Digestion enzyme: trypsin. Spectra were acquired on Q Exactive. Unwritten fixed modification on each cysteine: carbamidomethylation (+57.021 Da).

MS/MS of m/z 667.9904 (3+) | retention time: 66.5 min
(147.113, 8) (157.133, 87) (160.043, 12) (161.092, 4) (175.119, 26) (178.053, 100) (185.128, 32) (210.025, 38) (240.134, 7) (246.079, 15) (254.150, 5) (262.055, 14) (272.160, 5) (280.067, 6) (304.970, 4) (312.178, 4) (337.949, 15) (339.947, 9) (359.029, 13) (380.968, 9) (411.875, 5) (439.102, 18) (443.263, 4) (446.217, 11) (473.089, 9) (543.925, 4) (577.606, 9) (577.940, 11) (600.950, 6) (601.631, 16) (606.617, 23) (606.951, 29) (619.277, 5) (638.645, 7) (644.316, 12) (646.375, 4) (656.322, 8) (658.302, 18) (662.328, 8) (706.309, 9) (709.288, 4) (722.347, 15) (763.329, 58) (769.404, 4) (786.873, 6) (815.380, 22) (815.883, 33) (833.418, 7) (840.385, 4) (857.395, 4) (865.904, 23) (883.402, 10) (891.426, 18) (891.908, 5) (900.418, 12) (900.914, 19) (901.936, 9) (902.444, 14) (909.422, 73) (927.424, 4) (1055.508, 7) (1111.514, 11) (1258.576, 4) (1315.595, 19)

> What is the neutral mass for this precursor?
Evaluating 3 × (m/z − 1.00728) gives 2000.949 Da.

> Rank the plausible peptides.
ALSTGEKGFGYKGSCFHR - 99%

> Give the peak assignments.
157.133	a2
175.119	y1
185.128	b2
254.150	b3-H2O
272.160	b3
312.178	y2
446.217	y7²⁺
577.606	y15³⁺
577.940	y15³⁺ 13C
606.617	y16³⁺
606.951	y16³⁺ 13C
619.277	y4
644.316	y17³⁺
658.302	y11²⁺
706.309	y5
722.347	y12²⁺
763.329	y6
786.873	y13²⁺
815.380	y14²⁺
815.883	y14²⁺ 13C
857.395	y15-NH3²⁺
865.904	y15²⁺
891.426	y7
900.418	y16-H2O²⁺
900.914	y16-NH3²⁺
909.422	y16²⁺
1111.514	y9
1258.576	y10
1315.595	y11